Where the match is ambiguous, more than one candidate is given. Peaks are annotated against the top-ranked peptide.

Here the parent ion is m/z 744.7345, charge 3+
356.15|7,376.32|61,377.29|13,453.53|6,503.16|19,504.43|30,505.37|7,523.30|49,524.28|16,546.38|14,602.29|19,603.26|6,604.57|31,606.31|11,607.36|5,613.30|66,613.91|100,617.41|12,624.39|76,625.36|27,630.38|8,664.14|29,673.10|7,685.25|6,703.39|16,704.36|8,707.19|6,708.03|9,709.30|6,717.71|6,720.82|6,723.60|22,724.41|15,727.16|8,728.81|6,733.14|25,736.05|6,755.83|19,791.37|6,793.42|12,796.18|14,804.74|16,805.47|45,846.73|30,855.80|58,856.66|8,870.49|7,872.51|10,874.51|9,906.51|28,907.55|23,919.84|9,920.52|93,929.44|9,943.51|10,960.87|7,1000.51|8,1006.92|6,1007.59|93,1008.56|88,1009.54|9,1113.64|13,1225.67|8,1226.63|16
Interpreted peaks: 376.32 is y1, 523.30 is y2, 624.39 is y3, 723.60 is y4, 870.49 is y5, 1225.67 is y8, 613.30 is y8++, 664.14 is y9++, 630.38 is b4, 793.42 is b5, 906.51 is b6, 1007.59 is b7, 504.43 is b7++, 617.41 is b9++, 755.83 is b11++, 855.80 is b13++, 929.44 is b14++, 606.31 is y3-H2O, 673.10 is b10-H2O++, 846.73 is b13-H2O++, 377.29 is y1 isotope, 524.28 is y2 isotope, 625.36 is y3 isotope
Potential peptides: {"(tmt)-LASEYLTPEEM(ox)VTFK(tmt)": 0.99}
Mods: a TMT 6/10/11-plex tag on the N-terminus, oxidation on M11 and a TMT 6/10/11-plex tag on K15; Molecular formula: C96[13C]8H164N18[15N]2O31S; Monoisotopic mass: 2231.1801 Da; Precursor mass error: +0.7 ppm; Cleavages seen: 10 of 14; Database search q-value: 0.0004; From protein: U4/U6.U5 tri-snRNP-associated protein 1 (SART1, O43290); Position in protein: 386-400; Species: Homo sapiens; Measured neutral mass: 2231.182 Da; Order not fixed by the main ion series: L1-E4, P8-E9

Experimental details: Sample origin: Homo sapiens. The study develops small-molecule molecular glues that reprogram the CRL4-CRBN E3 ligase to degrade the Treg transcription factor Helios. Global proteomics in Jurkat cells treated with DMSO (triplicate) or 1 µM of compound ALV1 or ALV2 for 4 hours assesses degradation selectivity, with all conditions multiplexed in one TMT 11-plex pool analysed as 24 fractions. Sample conditions: run type: fraction series; strain: Jurkat; material: cells; health: T-cell acute lymphoblastic leukemia cell line; time: 4 hours; tmt channels: vehicle (DMSO) x3, ALV1 1 µM, ALV2 1 µM; fraction: 1. The digestion used trypsin. Instrument: Orbitrap Fusion Lumos; fragmentation: CID. Low-resolution MS/MS; allow 0.5 m/z on fragment masses.